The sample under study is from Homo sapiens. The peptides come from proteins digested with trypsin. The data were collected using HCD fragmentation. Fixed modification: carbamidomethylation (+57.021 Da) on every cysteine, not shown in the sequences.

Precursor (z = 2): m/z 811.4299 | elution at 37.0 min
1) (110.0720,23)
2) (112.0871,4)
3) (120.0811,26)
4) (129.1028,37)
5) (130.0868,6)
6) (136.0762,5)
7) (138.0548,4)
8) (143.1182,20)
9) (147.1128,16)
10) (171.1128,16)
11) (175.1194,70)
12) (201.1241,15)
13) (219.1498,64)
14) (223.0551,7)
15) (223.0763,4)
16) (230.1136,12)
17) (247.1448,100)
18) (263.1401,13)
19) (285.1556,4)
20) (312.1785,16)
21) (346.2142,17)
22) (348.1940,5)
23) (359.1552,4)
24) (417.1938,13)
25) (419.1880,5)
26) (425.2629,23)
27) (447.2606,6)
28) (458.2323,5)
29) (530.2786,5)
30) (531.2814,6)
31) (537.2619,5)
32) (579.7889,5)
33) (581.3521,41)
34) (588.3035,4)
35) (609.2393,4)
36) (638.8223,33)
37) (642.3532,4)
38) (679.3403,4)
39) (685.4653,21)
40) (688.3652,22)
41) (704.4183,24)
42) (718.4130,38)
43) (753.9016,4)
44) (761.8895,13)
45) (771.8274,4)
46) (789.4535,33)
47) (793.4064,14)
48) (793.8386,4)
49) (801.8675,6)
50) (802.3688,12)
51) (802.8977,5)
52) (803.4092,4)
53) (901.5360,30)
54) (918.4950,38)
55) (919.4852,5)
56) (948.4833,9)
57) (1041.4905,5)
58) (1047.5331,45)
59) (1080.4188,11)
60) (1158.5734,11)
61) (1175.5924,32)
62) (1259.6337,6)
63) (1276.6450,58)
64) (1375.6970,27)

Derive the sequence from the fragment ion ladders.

A neutral mass of 1620.845 Da follows from the precursor at m/z 811.4299 with charge 2+.

Starting from water plus a proton (19.018), the y series reads from the C-terminus:
y1 175.1194: +156.1016 = R
y2 312.1785: +137.0591 = H
y3 425.2629: +113.0844 = L/I
y(n) 581.3521: +156.0892 = maybe R, or G + V; order not shown
y(n) 718.4130: +137.0609 = H
y(n) 789.4535: +71.0405 = A
y(n) 918.4950: +129.0415 = E
y(n) 1047.5331: +129.0381 = E
y(n) 1175.5924: +128.0593 = Q
y(n) 1276.6450: +101.0526 = T
y(n) 1375.6970: +99.0520 = V
What is left from the last y ion to MH+: 246.16 = maybe F + V; order not shown

b ions: N-terminus first, starting mass one proton (1.007):
b2 247.1448: +246.1375 = maybe F + V; order not shown
b3 346.2142: +99.0694 = V
b4 447.2606: +101.0464 = T
b(n) 1041.4905: +594.2299 = an unresolved gap

Putting the steps together: (246.1375 Da)VTQEEAH(156.0892 Da)LHR. This is not a full sequence. L = Leu or Ile.

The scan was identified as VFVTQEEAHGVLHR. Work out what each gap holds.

Gap 246.1375 -> VF (246.137)
Gap 156.0892 -> GV (156.090)
The whole peptide comes to 1620.837 Da, against 1620.845 measured.

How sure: 0.99
Fragment ions:
110.0720 imm. H
112.0871 imm. R-NH3
120.0811 imm. F
175.1194 y1
201.1241 VT internal
219.1498 a2
230.1136 TQ internal
247.1448 b2
312.1785 y2
346.2142 b3
348.1940 FVT internal
359.1552 TQE internal
425.2629 y3
447.2606 b4
579.7889 y10-NH3++
581.3521 y5
588.3035 y10++
638.8223 y11++
688.3652 y12++
718.4130 y6
761.8895 y13++
789.4535 y7
918.4950 y8
1041.4905 b9
1047.5331 y9
1158.5734 y10-NH3
1175.5924 y10
1259.6337 y11-NH3
1276.6450 y11
1375.6970 y12